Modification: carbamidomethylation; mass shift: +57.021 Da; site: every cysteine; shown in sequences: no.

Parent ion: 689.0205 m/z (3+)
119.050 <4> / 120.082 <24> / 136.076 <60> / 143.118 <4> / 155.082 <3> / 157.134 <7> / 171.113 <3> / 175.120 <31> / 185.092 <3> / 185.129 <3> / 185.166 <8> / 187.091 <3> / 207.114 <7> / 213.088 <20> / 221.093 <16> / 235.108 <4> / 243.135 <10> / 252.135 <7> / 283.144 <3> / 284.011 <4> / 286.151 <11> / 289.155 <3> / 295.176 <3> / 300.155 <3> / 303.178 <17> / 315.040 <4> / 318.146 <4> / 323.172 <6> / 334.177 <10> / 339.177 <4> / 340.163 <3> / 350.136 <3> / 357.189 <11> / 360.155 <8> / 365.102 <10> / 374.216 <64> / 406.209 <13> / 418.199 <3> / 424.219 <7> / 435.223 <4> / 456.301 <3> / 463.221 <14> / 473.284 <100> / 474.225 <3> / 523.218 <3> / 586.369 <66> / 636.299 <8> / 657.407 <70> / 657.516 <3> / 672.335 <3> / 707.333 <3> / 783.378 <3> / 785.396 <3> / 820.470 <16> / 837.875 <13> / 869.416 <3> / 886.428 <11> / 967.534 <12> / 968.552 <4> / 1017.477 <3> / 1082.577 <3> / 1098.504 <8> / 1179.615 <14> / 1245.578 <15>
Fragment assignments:
120.082: imm. F
136.076: imm. Y
143.118: int. GL-CO
155.082: int. PG
157.134: int. AL-CO
171.113: int. GL
175.120: y(1)
185.092: int. PD-CO
185.129: int. AL
207.114: int. YA-CO
213.088: int. PD
221.093: b(2)
235.108: int. YA
243.135: int. LE
252.135: int. PGP
286.151: y(2)-NH3
300.155: int. GLE
303.178: y(2)
323.172: int. PGPA
334.177: b(3)
357.189: y(3)-NH3
360.155: int. PDF
374.216: y(3)
424.219: int. PGPAT
435.223: a(4)
463.221: b(4)
473.284: y(4)
523.218: int. PDFY
586.369: y(5)
657.407: y(6)
820.470: y(7)
886.428: b(9)
967.534: y(8)
1082.577: y(9)
1098.504: b(11)
1179.615: y(10)
1245.578: b(12)
Proposed peptide: YGLEPGPATPDFYALVAQR
Reliability: firm, 99%
Molecular formula: C96H141N23O28
Intensity explained: 85%
Protein: Bcl-2-like protein 12 (BCL2L12, Q9HB09)
Species: Homo sapiens
Observed mass: 2064.040 Da
Residues the ladder does not order: Y1-G2, P5-T9

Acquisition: The biological material was derived from Homo sapiens. The spectra were recorded with HCD fragmentation.